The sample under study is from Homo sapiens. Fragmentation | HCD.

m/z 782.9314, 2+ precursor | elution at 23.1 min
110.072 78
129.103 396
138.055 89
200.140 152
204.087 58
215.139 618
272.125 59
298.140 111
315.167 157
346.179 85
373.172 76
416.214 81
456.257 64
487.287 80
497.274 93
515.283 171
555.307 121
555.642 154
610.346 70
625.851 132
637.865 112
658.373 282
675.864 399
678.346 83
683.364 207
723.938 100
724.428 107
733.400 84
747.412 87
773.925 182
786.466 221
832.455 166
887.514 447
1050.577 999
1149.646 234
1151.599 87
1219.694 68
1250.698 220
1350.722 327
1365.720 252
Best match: AKDTVYTKGRVMPV
Probability correct: 99%
Chemical formula: C69H117N19O20S
Calculated mass: 1563.8443 Da
Error: +2.5 ppm
Share of listed intensity explained: 76%
Bonds covered: 10 of 13
Source protein: Beta-casein (CSN2, P05814)
Order not shown by the fragments: G9-V11, P13-V14
Peak labels: 215.139: y2 | 346.179: y3 | 658.373: y6 | 786.466: y7 | 887.514: y8 | 1050.577: y9 | 1149.646: y10 | 1250.698: y11 | 625.851: y11++ | 1365.720: y12 | 683.364: y12++ | 747.412: y13++ | 200.140: b2 | 315.167: b3 | 416.214: b4 | 515.283: b5 | 678.346: b6 | 610.346: b11++ | 1350.722: b12 | 675.864: b12++ | 298.140: b3-NH3 | 497.274: b5-H2O | 487.287: a5 | 773.925: parent-H2O++